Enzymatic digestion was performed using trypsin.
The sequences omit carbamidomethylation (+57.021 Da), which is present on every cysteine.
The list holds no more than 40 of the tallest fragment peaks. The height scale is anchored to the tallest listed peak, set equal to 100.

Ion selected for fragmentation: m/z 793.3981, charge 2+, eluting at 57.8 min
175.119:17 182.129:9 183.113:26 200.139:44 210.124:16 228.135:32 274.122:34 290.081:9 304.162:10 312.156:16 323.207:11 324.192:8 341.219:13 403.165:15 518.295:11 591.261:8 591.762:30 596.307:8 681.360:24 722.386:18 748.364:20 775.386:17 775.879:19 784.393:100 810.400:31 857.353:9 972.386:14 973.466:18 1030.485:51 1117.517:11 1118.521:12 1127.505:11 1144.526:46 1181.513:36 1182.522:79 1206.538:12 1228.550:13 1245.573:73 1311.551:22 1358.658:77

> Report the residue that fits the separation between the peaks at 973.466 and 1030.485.
That is a gap of 57.019, so it matches glycine (G) (residue mass 57.021).

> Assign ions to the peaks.
175.12 y1
304.16 y2
518.30 y4
681.36 y5
810.40 y6
973.47 y7
1030.49 y8
1144.53 y9
1245.57 y10
1358.66 y11
228.14 b2
341.22 b3
1127.51 y9-NH3
1228.55 y10-NH3
210.12 b2-H2O
323.21 b3-H2O
324.19 b3-NH3
596.31 b6-NH3
200.14 a2
784.39 prec-H2O++

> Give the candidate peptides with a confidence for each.
QVLTNGYEYTIER
How sure: 0.99

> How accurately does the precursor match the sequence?
With a calculated m/z of 793.3965, the error comes to +2.1 ppm.

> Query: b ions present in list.
b2 and b3.

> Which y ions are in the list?
y1, y2, y4, y5, y6, y7, y8, y9, y10 and y11.